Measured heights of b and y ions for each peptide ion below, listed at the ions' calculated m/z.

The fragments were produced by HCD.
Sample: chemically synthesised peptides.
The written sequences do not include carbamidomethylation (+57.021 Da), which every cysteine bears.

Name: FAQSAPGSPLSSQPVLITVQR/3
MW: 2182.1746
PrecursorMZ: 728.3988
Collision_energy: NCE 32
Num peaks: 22
175.119 34 y1
219.113 18 b2
303.178 4 y2
347.171 17 b3
402.246 15 y3
434.203 3 b4
463.295 33 y8(2+)
503.294 19 y4
505.241 24 b5
527.324 1 y9(2+)
602.293 12 b6
616.378 10 y5
659.315 1 b7
719.425 4 y13(2+)
746.347 5 b8
839.978 13 y16(2+)
843.400 1 b9
925.583 100 y8
1053.641 1 y9
1140.674 7 y10
1227.706 13 y11
1258.606 1 b13

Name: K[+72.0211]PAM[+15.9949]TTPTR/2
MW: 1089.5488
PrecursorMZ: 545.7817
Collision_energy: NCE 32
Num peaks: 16
175.119 27 y1
298.176 24 b2
309.152 1 b5(2+)
361.679 2 y6(2+)
369.213 39 b3
373.219 23 y3
397.197 3 y7(2+)
445.724 100 y8(2+)
458.726 2 b8(2+)
474.267 15 y4
575.315 33 y5
718.344 3 b6
722.350 26 y6
793.387 31 y7
890.440 57 y8
916.444 2 b8

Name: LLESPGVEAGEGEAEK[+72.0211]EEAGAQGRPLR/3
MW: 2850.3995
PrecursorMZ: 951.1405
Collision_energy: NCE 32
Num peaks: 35
175.119 15 y1
227.175 73 b2
271.182 1 y4(2+)
299.693 2 y5(2+)
356.218 21 b3
363.722 1 y6(2+)
385.256 7 y3
443.250 14 b4
463.270 1 y9(2+)
527.791 1 y10(2+)
540.303 2 b5
592.313 3 y11(2+)
597.324 1 b6
692.371 2 y12(2+)
696.393 6 b7
756.892 3 y13(2+)
792.410 7 y14(2+)
825.435 1 b8
885.442 20 y16(2+)
896.472 1 b9
925.533 2 y9
949.964 5 y17(2+)
963.944 1 b18(2+)
978.474 50 y18(2+)
1013.993 49 y19(2+)
1054.575 1 y10
1078.514 42 y20(2+)
1127.521 1 b22(2+)
1128.049 15 y21(2+)
1156.559 30 y22(2+)
1205.086 100 y23(2+)
1248.602 21 y24(2+)
1313.123 27 y25(2+)
1339.638 2 b14
1369.665 5 y26(2+)

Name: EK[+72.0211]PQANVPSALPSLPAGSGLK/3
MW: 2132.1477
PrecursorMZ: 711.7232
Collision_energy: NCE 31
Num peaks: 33
147.113 30 y1
159.113 1 y3(2+)
260.197 2 y2
313.661 4 b5(2+)
317.218 2 y3
330.166 33 b2
370.682 4 b6(2+)
371.727 2 y8(2+)
404.250 4 y4
415.243 15 y9(2+)
420.217 18 b7(2+)
461.272 2 y5
463.769 28 y10(2+)
520.311 6 y11(2+)
532.309 11 y6
555.277 8 b4
599.346 11 y13(2+)
626.314 13 b5
629.362 45 y7
647.872 3 y14(2+)
652.846 4 b12(2+)
740.357 20 b6
742.446 10 y8
754.428 10 y16(2+)
829.478 13 y9
839.426 48 b7
908.976 4 b18(2+)
926.531 100 y10
1039.615 5 y11
1094.548 8 b10
1110.652 4 y12
1207.632 2 b11
1294.737 8 y14

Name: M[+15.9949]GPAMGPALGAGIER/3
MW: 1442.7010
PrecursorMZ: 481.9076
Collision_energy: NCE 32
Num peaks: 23
175.119 42 y1
205.064 1 b2
273.156 5 y5(2+)
304.162 9 y2
358.208 4 y7(2+)
373.154 9 b4
417.246 23 y3
442.253 3 y9(2+)
470.764 1 y10(2+)
474.267 71 y4
504.194 8 b5
545.304 31 y5
561.216 35 b6
602.326 100 y6
715.410 17 y7
729.306 62 b8
786.447 7 y8
842.390 3 b9
883.500 1 y9
899.411 4 b10
940.521 3 y10
970.448 1 b11
1027.470 2 b12

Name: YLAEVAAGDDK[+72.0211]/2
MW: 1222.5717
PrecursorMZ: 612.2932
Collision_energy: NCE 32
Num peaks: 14
277.155 69 b2
334.161 18 y2
348.192 16 b3
374.180 1 y7(2+)
449.188 7 y3
477.234 10 b4
506.209 31 y4
530.761 1 y10(2+)
577.246 32 y5
648.284 56 y6
747.352 37 y7
876.395 32 y8
947.432 100 y9
1060.516 13 y10

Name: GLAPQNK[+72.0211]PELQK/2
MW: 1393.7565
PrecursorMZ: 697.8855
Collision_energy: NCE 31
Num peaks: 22
147.113 18 y1
171.113 52 b2
242.150 12 b3
275.171 9 y2
339.203 2 b4
388.255 7 y3
464.759 1 y7(2+)
467.261 1 b5
517.298 2 y4
528.788 4 y8(2+)
577.314 100 y9(2+)
612.833 7 y10(2+)
614.351 44 y5
669.375 1 y11(2+)
781.420 1 b7
814.467 6 y6
928.510 20 y7
1007.516 3 b9
1056.568 7 y8
1120.600 1 b10
1153.621 28 y9
1224.658 2 y10

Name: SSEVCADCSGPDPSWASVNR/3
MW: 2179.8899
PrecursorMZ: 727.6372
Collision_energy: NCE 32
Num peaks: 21
159.092 54 immonium W
175.071 12 b2
175.119 29 y1
289.162 29 y2
304.114 36 b3
388.230 4 y3
403.182 50 b4
458.735 6 y8(2+)
475.262 19 y4
546.299 60 y5
563.213 19 b5
564.775 2 y10(2+)
732.379 15 y6
819.411 55 y7
916.464 100 y8
939.399 7 y17(2+)
996.340 8 b9
1031.490 26 y9
1053.361 15 b10
1128.543 13 y10
1185.565 12 y11